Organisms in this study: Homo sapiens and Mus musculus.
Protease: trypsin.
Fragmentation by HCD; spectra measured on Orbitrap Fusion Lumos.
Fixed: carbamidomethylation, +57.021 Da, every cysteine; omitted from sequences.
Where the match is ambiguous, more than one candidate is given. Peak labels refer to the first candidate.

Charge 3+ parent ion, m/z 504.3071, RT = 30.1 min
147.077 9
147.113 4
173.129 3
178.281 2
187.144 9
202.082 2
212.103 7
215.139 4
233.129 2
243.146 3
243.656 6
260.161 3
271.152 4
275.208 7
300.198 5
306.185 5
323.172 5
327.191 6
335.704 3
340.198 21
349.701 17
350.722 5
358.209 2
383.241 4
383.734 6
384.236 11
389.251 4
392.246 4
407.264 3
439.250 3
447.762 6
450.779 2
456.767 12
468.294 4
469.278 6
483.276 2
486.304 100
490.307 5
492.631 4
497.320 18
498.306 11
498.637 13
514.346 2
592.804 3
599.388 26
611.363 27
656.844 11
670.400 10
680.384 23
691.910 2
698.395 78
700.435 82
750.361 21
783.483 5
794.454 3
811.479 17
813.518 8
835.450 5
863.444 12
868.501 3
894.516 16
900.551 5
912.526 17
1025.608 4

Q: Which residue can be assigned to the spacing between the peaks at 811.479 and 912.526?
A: A gap of 101.047 fits threonine (T), residue mass 101.048.

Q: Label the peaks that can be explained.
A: {"147.113": "y1+ +K", "275.208": "y2+ +K", "389.251": "y3+ +N", "486.304": "y4+ +P", "243.656": "y4++", "599.388": "y5+ +L", "300.198": "y5++", "700.435": "y6+ +T", "350.722": "y6++", "813.518": "y7+ +L", "407.264": "y7++", "900.551": "y8+ +S", "450.779": "y8++", "271.152": "b2+ +NR", "384.236": "b3+ +I", "497.320": "b4+ +L", "611.363": "b5+ +N", "306.185": "b5++", "698.395": "b6+ +S", "349.701": "b6++", "811.479": "b7+ +L", "912.526": "b8+ +T", "456.767": "b8++", "1025.608": "b9+ +L", "468.294": "y4-H2O+", "469.278": "y4-NH3+", "680.384": "b6-H2O+", "794.454": "b7-NH3+", "894.516": "b8-H2O+", "447.762": "b8-H2O++", "670.400": "a6+", "783.483": "a7+", "498.306": "prec-H2O+++", "498.637": "prec-NH3+++", "187.144": "int. LT-CO", "202.082": "int. NS", "212.103": "int. PN", "215.139": "int. LT", "243.146": "int. NK", "340.198": "int. PNK"}

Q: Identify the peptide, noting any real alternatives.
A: NRILNSLTLPNKK (high)

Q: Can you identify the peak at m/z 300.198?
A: The ion at m/z 300.198 is y5++, corresponding to the last 5 residues (LPNKK), charge 2+.

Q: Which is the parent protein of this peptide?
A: Rapamycin-insensitive companion of mTOR (RICTOR, Q6R327, Homo sapiens), residues 1096 to 1108.

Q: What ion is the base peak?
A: What appears at m/z 486.304 is y4+, namely the last 4 residues (PNKK), charge 1+.